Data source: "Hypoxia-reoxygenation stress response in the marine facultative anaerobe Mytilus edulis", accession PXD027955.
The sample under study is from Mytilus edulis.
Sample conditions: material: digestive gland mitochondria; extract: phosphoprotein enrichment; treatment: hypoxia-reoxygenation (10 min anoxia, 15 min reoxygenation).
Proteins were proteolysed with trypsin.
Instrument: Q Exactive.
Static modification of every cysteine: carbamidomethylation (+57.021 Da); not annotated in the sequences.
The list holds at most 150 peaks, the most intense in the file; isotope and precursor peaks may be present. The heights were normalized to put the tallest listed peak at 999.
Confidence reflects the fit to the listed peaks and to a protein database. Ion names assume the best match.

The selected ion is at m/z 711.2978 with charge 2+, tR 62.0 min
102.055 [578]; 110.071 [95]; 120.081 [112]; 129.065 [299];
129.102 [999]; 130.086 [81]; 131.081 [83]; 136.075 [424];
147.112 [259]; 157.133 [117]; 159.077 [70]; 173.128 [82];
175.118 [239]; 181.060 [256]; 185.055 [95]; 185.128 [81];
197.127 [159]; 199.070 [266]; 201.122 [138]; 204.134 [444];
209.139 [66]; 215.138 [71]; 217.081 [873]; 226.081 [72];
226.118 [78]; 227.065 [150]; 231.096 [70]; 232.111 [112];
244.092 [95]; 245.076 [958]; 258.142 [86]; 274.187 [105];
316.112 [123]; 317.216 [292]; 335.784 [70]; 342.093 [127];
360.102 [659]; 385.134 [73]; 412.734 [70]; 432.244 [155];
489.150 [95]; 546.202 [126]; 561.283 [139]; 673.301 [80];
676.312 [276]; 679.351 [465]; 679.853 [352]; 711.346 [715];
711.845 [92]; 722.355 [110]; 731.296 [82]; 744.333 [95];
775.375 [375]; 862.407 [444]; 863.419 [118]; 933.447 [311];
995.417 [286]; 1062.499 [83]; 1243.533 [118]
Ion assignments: 147.11 (y1 +K); 204.13 (y2 +G); 317.22 (y3 +I); 432.24 (y4 +D); 561.28 (y5 +E); 676.31 (y6 +D); 775.38 (y7 +V); 862.41 (y8 +S); 933.45 (y9 +A); 1062.50 (y10 +E); 245.08 (b2 +DE); 360.10 (b3 +D); 489.15 (b4 +E); 129.10 (y1-H2O); 130.09 (y1-NH3); 227.07 (b2-H2O); 342.09 (b3-H2O); 217.08 (a2); 131.08 (internal AS-CO); 159.08 (internal AS); 258.14 (internal ASV); 316.11 (internal DEA); 102.06 (immonium E)
Best candidate: DEDEASVDEDIGK (0.99)
Precursor error: -2.2 ppm | Matched intensity: 57% | Backbone bonds with an ion: 11 of 12 | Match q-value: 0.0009 | From protein: HSP90B (MEDL_30204, A0A8S3S5L7) | Residues: 27-39 | Taxon: Mytilus edulis